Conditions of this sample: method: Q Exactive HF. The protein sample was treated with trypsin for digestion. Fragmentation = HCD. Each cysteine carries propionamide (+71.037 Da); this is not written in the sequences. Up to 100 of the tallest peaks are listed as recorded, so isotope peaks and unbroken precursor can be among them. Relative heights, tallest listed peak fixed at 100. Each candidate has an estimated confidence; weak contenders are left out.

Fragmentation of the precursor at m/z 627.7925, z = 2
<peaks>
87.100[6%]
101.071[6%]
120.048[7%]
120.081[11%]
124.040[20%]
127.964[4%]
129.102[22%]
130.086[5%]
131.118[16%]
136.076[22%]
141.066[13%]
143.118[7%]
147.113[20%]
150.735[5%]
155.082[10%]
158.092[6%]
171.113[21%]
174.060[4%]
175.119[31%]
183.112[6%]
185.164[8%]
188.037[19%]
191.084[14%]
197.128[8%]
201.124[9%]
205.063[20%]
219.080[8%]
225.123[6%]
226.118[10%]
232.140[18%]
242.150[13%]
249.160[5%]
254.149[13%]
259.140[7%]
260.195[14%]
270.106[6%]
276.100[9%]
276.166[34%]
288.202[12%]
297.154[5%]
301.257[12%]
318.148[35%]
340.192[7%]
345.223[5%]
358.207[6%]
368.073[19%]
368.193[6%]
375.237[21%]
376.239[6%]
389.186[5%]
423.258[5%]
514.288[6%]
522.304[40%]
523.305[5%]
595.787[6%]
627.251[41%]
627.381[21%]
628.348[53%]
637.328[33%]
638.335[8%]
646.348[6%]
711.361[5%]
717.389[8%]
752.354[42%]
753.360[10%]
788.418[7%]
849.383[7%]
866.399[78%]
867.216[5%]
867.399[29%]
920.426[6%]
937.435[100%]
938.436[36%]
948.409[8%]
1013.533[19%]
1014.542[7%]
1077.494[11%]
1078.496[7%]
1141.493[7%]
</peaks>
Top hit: LGM(ox)ANDDFVTR - 99%
Mods: oxidation on M3; Precursor mass error: -0.5 ppm; Explained intensity: 55%; Backbone bonds with an ion: 10 of 10; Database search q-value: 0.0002; Measured neutral mass: 1253.570 Da
Fragment annotation:
imm. F: 120.08
a2: 143.12
y1-17: 158.09
b2: 171.11
y1: 175.12
internal-VT-18: 183.11
internal-M(ox)A-28: 191.08
internal-VT: 201.12
internal-GM(ox): 205.06
internal-M(ox)A: 219.08
b3-64: 254.15
y2-17: 259.14
internal-GM(ox)A: 276.10
y2: 276.17
b3: 318.15
y3-17: 358.21
y3: 375.24
y3 M+1: 376.24
b4: 389.19
y4: 522.30
y4 M+1: 523.31
y5: 637.33
y5 M+1: 638.34
y6: 752.35
y6 M+1: 753.36
y7: 866.40
y7 M+1: 867.40
y8: 937.44
y8 M+1: 938.44
y10-64: 1077.49
y10-64 M+1: 1078.50
y10: 1141.49